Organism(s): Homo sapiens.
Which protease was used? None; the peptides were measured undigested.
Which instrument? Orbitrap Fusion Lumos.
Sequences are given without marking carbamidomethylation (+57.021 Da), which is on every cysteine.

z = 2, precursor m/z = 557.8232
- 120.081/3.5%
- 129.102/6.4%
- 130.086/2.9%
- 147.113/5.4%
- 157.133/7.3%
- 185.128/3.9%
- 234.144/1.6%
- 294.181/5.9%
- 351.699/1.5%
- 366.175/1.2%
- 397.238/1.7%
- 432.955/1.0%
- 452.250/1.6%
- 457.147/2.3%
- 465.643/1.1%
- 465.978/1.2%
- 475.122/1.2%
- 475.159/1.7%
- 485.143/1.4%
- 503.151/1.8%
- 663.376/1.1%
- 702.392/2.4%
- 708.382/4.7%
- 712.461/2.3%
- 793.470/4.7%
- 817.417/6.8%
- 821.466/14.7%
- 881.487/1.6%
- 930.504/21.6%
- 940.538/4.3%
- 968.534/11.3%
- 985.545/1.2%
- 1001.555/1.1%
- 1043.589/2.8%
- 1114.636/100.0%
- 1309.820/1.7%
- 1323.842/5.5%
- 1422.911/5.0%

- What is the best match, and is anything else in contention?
  LAYRGFIFK [0.99]

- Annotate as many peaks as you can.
  * 120.081 = immonium F
* 129.102 = y1-H2O
* 130.086 = y1-NH3
* 147.113 = y1
* 157.133 = a2
* 185.128 = b2
* 294.181 = y2
* 708.382 = b6
* 793.470 = a7
* 821.466 = b7
* 940.538 = a8
* 968.534 = b8
* 1001.555 = y8
* 1114.636 = parent

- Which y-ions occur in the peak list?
  y1, y2 and y8.